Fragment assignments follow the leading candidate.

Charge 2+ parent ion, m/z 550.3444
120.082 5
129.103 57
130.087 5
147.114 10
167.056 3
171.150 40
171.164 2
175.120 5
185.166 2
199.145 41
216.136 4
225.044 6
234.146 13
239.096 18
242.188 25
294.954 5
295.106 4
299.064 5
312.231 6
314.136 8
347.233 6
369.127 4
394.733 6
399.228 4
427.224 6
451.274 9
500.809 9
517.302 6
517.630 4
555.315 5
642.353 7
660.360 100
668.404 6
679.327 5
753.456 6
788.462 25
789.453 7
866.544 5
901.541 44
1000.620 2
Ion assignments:
ion	m/z
y1 +K	147.114
y2 +S	234.146
y3 +I	347.233
y6 +PSE	660.360
y7 +K	788.462
y7++	394.733
y8 +L	901.541
y8++	451.274
y9 +V	1000.620
y9++	500.809
b2 +VV	199.145
b3 +L	312.231
b7	753.456
b8 +I	866.544
y1-H2O	129.103
y1-NH3	130.087
y2-H2O	216.136
y6-H2O	642.353
a2	171.150
LK internal	242.188
PSE internal	314.136
PSEI internal	427.224
Likeliest peptide: VVLKPSEISK [very strong, 99%]
Formula: C50H90N12O15
Monoisotopic mass: 1098.6649 Da
Intensity explained: 82%
From protein: Aldehyde dehydrogenase family 3 member B1 (ALDH3B1, P43353)
Protein's organism: Homo sapiens
Measured neutral mass: 1098.674 Da
Order not fixed by the main ion series: P5-E7

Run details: Species sampled: Homo sapiens. Fragmentation method: HCD.